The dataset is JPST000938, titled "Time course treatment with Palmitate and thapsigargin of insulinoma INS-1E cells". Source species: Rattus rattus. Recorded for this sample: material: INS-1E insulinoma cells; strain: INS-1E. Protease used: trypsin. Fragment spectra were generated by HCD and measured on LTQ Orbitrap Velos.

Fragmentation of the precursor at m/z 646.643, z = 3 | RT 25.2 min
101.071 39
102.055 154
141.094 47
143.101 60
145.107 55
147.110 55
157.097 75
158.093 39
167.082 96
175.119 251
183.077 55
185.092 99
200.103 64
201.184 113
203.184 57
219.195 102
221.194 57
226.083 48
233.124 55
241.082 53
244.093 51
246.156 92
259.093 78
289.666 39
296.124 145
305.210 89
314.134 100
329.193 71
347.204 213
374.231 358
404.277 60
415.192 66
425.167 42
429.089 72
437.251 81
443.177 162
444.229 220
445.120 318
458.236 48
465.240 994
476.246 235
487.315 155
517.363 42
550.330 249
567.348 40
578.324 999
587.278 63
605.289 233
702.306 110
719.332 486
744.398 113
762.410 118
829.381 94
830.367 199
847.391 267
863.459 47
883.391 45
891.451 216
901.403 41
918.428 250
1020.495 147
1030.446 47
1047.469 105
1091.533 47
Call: [iTRAQ8plex]-C[Carbamidomethyl]LPSEEAQNEETAR 99%
Stretches of unproven order: P3-S4
Interpreted peaks: 175.119 y1; 246.156 y2; 347.204 y3; 476.246 y4; 605.289 y5; 719.332 y6; 847.391 y7; 918.428 y8; 1047.469 y9; 465.240 b1; 578.324 b2; 762.410 b4; 891.451 b5; 1020.495 b6; 1091.533 b7; 158.093 y1-NH3; 329.193 y3-H2O; 458.236 y4-H2O; 587.278 y5-H2O; 702.306 y6-NH3; 829.381 y7-H2O; 830.367 y7-NH3; 415.192 y7-H2O²⁺; 901.403 y8-NH3; 1030.446 y9-NH3; 744.398 b4-H2O; 437.251 a1; 550.330 a2; 863.459 a5; 157.097 int PS-CO; 167.082 int PS-H2O; 185.092 int PS; 200.103 int AQ; 226.083 int NE-H2O; 241.082 int EE-H2O; 244.093 int NE; 259.093 int EE; 296.124 int PSE-H2O; 314.134 int PSE; 443.177 int PSEE; 101.071 imm Q; 102.055 imm E; 305.210 cleaved tag